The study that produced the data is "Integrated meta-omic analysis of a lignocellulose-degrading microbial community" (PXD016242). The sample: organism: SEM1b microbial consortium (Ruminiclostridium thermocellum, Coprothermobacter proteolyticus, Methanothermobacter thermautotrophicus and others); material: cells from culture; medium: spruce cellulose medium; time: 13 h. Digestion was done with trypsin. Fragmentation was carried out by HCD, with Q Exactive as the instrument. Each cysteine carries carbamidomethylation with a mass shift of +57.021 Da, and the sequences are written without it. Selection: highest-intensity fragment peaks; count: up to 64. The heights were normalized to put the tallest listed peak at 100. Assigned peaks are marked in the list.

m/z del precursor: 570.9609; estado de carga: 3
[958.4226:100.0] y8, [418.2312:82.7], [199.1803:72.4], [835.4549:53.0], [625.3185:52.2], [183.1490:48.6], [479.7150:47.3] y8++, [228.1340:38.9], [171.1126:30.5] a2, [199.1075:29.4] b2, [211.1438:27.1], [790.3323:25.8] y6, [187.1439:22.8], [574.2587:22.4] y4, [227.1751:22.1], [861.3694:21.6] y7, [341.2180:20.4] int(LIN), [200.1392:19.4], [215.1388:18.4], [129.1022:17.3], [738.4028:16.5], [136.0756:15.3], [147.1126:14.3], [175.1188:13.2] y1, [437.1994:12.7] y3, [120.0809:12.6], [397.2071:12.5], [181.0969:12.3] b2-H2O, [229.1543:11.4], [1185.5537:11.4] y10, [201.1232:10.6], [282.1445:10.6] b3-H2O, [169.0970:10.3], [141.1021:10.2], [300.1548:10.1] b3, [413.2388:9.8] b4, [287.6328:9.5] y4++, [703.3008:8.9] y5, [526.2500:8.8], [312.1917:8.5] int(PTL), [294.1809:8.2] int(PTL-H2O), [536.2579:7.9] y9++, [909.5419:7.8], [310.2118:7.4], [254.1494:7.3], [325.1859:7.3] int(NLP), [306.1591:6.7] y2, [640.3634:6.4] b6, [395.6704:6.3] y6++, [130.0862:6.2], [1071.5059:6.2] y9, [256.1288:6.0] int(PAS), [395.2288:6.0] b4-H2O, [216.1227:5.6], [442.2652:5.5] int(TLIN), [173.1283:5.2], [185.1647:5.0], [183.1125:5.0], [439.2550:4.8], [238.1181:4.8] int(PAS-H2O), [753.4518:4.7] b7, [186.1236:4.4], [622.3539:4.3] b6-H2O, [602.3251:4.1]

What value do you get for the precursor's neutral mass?
1709.861 Da, i.e. (m/z − 1.00728) × 3.

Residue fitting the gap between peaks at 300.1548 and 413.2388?
The gap equals 113.0840 and corresponds to leucine or isoleucine (L/I), which has a residue mass of 113.0841.

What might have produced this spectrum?
TPTLINLPASEHMMR - 99%